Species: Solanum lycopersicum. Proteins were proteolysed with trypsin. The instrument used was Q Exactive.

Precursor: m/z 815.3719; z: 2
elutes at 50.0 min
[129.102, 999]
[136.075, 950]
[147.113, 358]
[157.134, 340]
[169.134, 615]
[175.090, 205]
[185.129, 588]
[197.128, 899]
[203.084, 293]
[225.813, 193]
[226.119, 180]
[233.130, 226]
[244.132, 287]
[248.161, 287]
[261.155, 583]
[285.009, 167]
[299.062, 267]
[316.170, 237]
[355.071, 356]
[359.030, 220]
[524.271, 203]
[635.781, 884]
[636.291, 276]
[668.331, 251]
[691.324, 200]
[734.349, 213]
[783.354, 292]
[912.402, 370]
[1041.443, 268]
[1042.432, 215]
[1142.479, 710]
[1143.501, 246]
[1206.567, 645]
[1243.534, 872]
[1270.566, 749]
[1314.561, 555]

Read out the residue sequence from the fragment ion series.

With m/z 815.3719 and charge 2+, the precursor has a neutral mass of 1628.729 Da.

y ions: C-terminus first, starting mass water plus a proton (19.018):
y1 147.113: +128.095 = K
y2 248.161: +101.048 = T
y4 524.271: +276.110 = a gap, perhaps E + F
y6 668.331: +144.060 = a gap, perhaps G + S
y7 783.354: +115.023 = D
y8 912.402: +129.048 = E
y9 1041.443: +129.041 = E
y10 1142.479: +101.036 = T
y11 1243.534: +101.055 = T
y12 1314.561: +71.027 = A
Step from the final y ion to the whole peptide (MH+): 315.18 = a gap, not read here

b ions, from the N-terminus, starting at a proton (1.007):
b2 185.129: +184.122 = a gap, perhaps A + L/I
b3 316.170: +131.041 = M

Result: {184.122}MATTEED{144.060}{276.110}TK, incomplete where a mass is shown.

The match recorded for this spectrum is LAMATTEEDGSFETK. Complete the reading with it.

The gap of 184.122 is LA, calculated 184.121.
The gap of 144.060 is GS, calculated 144.053.
The gap of 276.110 is FE, calculated 276.111.
The peptide's calculated mass is 1628.724 Da.

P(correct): 0.99
Annotated peaks: 129.10 y1-H2O; 1243.53 y11; 1142.48 y10; 185.13 b2; 1314.56 y12; 912.40 y8; 147.11 y1; 157.13 a2; 783.35 y7; 248.16 y2; 1041.44 y9; 668.33 y6; 316.17 b3; 524.27 y4